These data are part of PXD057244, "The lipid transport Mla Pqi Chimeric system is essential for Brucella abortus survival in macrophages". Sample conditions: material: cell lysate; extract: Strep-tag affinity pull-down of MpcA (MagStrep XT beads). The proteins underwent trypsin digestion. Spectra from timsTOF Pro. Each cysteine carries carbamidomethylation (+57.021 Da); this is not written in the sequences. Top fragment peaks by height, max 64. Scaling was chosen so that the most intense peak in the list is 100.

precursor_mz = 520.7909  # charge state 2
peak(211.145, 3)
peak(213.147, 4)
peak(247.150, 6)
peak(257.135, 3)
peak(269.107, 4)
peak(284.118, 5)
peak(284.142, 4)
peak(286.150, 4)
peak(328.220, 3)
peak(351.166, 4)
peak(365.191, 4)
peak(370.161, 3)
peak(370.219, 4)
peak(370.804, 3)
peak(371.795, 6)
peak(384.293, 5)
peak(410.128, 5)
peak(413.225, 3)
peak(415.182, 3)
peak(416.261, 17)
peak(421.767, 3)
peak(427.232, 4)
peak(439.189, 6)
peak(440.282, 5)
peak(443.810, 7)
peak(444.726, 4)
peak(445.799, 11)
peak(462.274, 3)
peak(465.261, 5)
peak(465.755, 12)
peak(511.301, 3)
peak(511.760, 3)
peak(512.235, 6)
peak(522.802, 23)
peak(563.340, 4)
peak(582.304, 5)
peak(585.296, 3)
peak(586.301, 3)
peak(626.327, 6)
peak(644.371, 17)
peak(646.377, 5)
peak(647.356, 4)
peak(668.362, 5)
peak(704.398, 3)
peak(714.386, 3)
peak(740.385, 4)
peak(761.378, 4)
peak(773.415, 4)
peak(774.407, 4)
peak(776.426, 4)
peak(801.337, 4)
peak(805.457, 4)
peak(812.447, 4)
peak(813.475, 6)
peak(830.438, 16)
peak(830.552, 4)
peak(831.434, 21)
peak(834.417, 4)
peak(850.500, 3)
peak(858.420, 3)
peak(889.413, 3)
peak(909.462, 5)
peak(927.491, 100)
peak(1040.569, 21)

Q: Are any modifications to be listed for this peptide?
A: No modifications to list.

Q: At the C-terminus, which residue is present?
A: Arginine, R.

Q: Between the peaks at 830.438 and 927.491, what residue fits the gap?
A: Here the gap is 97.053, a match for proline (P) with its residue mass of 97.053.

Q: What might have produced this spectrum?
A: IPGEIDIQR - near certain, 99%

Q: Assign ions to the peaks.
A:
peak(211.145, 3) b2
peak(213.147, 4) n/a
peak(247.150, 6) n/a
peak(257.135, 3) n/a
peak(269.107, 4) n/a
peak(284.118, 5) n/a
peak(284.142, 4) n/a
peak(286.150, 4) y2-NH3
peak(328.220, 3) n/a
peak(351.166, 4) n/a
peak(365.191, 4) n/a
peak(370.161, 3) n/a
peak(370.219, 4) n/a
peak(370.804, 3) n/a
peak(371.795, 6) n/a
peak(384.293, 5) n/a
peak(410.128, 5) n/a
peak(413.225, 3) n/a
peak(415.182, 3) GEID internal
peak(416.261, 17) y3
peak(421.767, 3) n/a
peak(427.232, 4) n/a
peak(439.189, 6) n/a
peak(440.282, 5) n/a
peak(443.810, 7) n/a
peak(444.726, 4) n/a
peak(445.799, 11) n/a
peak(462.274, 3) n/a
peak(465.261, 5) n/a
peak(465.755, 12) n/a
peak(511.301, 3) n/a
peak(511.760, 3) n/a
peak(512.235, 6) PGEID internal
peak(522.802, 23) n/a
peak(563.340, 4) n/a
peak(582.304, 5) n/a
peak(585.296, 3) n/a
peak(586.301, 3) n/a
peak(626.327, 6) n/a
peak(644.371, 17) y5
peak(646.377, 5) n/a
peak(647.356, 4) n/a
peak(668.362, 5) n/a
peak(704.398, 3) n/a
peak(714.386, 3) n/a
peak(740.385, 4) n/a
peak(761.378, 4) n/a
peak(773.415, 4) y6
peak(774.407, 4) n/a
peak(776.426, 4) n/a
peak(801.337, 4) n/a
peak(805.457, 4) n/a
peak(812.447, 4) n/a
peak(813.475, 6) n/a
peak(830.438, 16) y7
peak(830.552, 4) n/a
peak(831.434, 21) n/a
peak(834.417, 4) n/a
peak(850.500, 3) n/a
peak(858.420, 3) n/a
peak(889.413, 3) n/a
peak(909.462, 5) n/a
peak(927.491, 100) y8
peak(1040.569, 21) parent

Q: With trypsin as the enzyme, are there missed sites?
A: Missed cleavages: none.

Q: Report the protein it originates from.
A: TIGR02302 family protein (BruAb1_1960, Q57AS0), residues 846 to 854.

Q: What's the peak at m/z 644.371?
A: That's y5 at m/z 644.371, in other words the last 5 residues (IDIQR), charge 1+.

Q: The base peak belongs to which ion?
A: At m/z 927.491 the ion is y8, which denotes the last 8 residues (PGEIDIQR), charge 1+.